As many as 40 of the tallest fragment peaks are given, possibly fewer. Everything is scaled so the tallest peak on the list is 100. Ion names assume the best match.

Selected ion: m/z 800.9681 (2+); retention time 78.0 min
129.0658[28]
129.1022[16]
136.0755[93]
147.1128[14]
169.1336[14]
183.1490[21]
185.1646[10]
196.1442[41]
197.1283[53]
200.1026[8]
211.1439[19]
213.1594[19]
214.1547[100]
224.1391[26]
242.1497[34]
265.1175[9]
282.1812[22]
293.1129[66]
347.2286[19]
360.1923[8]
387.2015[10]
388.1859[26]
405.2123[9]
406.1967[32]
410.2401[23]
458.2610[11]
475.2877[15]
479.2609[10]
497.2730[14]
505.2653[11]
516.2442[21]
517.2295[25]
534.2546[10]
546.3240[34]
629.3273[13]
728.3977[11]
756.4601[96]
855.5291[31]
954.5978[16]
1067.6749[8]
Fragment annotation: 129.10 is y1-H2O | 136.08 is immonium Y | 147.11 is y1 | 169.13 is int. VP-CO | 183.15 is int. PI-CO | 185.16 is int. LV-CO | 197.13 is int. VP | 200.10 is int. AQ | 211.14 is int. PI | 213.16 is int. LV | 214.15 is a2 | 224.14 is b2-H2O | 242.15 is b2 | 265.12 is int. YE-CO | 282.18 is int. PIA | 293.11 is int. YE | 347.23 is y3 | 387.20 is b3-H2O | 388.19 is b3-NH3 | 405.21 is b3 | 406.20 is int. IYE | 410.24 is int. PIAQ | 458.26 is y4-NH3 | 475.29 is y4 | 497.27 is int. PIAQS | 505.27 is int. YELV | 516.24 is b4-H2O | 517.23 is b4-NH3 | 534.25 is b4 | 546.32 is y5 | 629.33 is b5-H2O | 728.40 is b6-H2O | 756.46 is y7 | 855.53 is y8 | 954.60 is y9 | 1067.67 is y10
Assignment: QIYELVVPIAQSLK, probability 99%
Calculated monoisotopic mass: 1599.9236 Da; Bonds covered: 10 of 13; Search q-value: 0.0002; Stretches of unproven order: Q1-I2, P8-I9, S12-L13

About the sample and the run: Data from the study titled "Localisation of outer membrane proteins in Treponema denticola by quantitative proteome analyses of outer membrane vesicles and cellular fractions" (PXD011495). Source organism: Treponema denticola ATCC 35405. Conditions of this sample: strain: ATCC 35405. The protein sample was treated with trypsin for digestion. Spectrometer: Q Exactive.